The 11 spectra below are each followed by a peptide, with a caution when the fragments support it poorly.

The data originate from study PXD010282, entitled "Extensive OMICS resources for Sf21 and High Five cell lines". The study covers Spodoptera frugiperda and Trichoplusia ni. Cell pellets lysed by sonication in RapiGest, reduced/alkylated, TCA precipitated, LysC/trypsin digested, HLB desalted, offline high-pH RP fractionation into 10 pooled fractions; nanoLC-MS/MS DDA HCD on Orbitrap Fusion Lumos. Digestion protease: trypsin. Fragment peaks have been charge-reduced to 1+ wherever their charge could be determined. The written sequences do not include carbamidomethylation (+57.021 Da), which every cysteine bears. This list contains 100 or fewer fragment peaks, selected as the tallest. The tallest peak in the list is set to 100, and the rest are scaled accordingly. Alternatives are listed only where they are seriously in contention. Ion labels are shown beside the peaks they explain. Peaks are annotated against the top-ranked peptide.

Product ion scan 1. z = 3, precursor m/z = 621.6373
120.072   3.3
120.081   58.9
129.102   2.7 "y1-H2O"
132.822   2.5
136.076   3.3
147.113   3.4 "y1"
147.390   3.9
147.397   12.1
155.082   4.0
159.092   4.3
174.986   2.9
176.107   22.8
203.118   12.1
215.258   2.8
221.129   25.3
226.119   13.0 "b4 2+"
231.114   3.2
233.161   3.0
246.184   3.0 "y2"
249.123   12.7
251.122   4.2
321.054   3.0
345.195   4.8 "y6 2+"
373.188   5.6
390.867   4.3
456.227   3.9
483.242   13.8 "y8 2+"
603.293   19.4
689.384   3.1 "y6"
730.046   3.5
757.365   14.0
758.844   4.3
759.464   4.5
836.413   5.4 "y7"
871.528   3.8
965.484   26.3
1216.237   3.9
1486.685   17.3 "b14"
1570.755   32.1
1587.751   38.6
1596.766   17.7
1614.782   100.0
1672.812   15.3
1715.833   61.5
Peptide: EHALATAMAEM[+15.9949]EKGEVK picked at isotope +2
Reliability: about even
Alternatives: DDGDTWIRKQSNSNVK (less likely)
Another sequence also explains some of the peaks.

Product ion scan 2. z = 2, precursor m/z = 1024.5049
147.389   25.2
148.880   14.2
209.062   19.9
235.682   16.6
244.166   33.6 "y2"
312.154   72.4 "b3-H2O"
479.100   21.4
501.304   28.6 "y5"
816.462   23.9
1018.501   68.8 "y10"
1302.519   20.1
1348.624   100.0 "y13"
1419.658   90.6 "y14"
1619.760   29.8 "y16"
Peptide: LSEVSIASNESN[+0.9840]DTVGSLPK
Reliability: highly likely

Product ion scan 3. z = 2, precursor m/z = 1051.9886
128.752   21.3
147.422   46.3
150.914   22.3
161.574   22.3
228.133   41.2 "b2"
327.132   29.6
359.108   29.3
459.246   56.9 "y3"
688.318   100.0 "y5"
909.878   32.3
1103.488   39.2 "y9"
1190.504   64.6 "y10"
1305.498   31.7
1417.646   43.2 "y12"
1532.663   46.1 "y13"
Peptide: LNETIDNLSQTAN[+0.9840]NDHFR
Reliability: highly likely

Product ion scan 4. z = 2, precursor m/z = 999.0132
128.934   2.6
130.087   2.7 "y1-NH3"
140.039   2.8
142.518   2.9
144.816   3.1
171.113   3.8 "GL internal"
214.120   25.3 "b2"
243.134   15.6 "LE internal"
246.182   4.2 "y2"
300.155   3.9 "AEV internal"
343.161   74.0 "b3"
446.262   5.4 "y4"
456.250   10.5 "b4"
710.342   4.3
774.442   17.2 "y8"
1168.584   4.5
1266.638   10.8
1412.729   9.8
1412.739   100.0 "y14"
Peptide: [+43.0058]-GLELEPGNEQLASGLAEVK
Reliability: about even

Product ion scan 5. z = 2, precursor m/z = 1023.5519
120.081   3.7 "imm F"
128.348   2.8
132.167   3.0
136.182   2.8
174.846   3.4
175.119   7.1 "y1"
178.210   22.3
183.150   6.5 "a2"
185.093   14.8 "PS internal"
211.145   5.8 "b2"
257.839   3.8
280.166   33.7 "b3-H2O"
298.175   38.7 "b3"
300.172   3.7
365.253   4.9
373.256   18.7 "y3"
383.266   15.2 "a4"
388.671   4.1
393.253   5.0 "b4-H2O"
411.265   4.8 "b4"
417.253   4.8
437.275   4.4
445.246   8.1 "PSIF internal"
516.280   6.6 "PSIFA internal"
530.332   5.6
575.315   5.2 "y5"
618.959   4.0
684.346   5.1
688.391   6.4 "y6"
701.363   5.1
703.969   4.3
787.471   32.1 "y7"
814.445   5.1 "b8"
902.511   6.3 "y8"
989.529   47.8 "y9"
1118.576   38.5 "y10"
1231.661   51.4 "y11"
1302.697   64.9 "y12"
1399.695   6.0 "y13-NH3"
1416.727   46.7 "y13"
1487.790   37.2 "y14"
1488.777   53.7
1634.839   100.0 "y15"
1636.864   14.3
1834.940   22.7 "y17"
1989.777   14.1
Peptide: IPSIFANALESDVLSDVVR picked at isotope +1
Reliability: almost certain

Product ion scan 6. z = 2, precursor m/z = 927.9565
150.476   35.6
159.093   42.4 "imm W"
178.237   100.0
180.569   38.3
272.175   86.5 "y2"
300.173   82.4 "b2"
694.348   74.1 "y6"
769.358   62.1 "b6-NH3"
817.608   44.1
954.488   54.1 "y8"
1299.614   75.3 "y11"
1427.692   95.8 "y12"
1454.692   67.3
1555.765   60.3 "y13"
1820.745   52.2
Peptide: LWQQTEN[+0.9840]FIYSTAPR
Reliability: more likely than not

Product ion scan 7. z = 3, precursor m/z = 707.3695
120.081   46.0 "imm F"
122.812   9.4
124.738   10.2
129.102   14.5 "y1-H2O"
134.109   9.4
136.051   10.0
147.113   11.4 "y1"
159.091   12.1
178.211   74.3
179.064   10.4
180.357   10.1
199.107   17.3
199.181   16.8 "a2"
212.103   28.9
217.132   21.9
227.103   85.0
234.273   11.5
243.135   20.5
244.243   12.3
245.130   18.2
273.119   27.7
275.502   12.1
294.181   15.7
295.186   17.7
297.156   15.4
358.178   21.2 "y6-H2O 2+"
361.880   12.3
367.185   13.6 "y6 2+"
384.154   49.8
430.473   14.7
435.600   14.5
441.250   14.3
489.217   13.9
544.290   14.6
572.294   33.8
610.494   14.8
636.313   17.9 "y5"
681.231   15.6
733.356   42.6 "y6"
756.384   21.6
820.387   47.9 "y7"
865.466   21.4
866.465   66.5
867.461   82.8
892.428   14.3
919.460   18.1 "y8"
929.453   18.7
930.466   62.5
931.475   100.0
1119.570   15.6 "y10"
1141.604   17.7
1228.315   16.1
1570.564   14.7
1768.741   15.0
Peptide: LLVN[+0.9840]GQDFISLVSPDNM[+15.9949]LK
Reliability: highly likely

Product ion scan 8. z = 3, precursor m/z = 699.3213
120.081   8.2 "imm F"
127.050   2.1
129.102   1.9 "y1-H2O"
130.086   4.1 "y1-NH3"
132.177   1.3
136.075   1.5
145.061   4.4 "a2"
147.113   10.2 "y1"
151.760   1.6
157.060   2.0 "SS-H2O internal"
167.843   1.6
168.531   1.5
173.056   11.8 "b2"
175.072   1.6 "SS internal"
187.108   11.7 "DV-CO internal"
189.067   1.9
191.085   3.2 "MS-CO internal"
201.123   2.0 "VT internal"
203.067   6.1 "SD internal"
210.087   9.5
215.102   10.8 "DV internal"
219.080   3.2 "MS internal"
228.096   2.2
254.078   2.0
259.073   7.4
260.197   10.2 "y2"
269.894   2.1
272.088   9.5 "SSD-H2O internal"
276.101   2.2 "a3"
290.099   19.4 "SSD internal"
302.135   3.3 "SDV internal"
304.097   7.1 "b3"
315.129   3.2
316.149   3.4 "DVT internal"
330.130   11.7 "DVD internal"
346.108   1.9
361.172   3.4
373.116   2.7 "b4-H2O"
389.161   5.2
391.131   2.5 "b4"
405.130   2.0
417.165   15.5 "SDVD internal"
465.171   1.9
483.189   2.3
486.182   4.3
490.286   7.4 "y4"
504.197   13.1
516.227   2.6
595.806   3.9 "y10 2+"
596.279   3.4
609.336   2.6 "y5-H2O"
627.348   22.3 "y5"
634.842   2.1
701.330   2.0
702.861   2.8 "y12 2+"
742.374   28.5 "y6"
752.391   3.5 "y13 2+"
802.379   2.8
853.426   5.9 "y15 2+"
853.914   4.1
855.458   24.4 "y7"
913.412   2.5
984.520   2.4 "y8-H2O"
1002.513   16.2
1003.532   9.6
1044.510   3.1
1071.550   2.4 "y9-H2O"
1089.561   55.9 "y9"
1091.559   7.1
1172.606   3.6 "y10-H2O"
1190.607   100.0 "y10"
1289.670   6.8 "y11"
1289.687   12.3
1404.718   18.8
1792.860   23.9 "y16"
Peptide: N[+0.9840]GMSSDVDVTSFIDHTEIK
Reliability: almost certain

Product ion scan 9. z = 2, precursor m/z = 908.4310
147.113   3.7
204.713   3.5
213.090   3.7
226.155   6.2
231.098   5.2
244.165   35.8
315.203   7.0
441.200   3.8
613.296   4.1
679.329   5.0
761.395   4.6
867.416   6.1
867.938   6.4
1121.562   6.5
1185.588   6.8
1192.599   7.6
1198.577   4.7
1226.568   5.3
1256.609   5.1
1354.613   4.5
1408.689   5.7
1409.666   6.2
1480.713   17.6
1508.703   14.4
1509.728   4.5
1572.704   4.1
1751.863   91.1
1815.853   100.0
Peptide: unassigned

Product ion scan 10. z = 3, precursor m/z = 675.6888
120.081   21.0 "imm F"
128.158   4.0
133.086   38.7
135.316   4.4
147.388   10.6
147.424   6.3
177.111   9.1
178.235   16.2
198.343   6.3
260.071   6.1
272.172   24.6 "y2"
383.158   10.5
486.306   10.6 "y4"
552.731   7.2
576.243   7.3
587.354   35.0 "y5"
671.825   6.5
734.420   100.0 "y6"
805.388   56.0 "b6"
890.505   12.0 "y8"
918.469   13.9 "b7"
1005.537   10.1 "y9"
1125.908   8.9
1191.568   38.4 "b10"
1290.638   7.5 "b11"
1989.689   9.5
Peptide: RNYLEELTN[+0.9840]GVFTTLPR picked at isotope +1
Reliability: highly likely

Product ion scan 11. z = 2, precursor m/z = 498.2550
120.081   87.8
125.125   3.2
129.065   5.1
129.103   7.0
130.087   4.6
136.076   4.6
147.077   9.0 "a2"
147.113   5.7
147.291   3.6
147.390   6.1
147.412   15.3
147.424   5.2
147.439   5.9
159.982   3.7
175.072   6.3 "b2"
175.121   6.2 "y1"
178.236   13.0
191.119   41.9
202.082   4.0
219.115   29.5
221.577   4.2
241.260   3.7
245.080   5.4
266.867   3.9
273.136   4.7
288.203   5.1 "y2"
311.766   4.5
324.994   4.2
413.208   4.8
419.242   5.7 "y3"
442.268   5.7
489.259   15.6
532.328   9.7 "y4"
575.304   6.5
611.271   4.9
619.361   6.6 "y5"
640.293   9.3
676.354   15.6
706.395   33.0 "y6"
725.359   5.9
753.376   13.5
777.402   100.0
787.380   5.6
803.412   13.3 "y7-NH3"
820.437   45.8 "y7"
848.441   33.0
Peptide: SSNSSLMIR picked at isotope +1
Reliability: almost certain
Probably co-isolated: FATTDELAK/2 at m/z 498.26, with y1 147.113, b2 219.115, y5 575.304, y6 676.354, y7 777.402, y8 848.441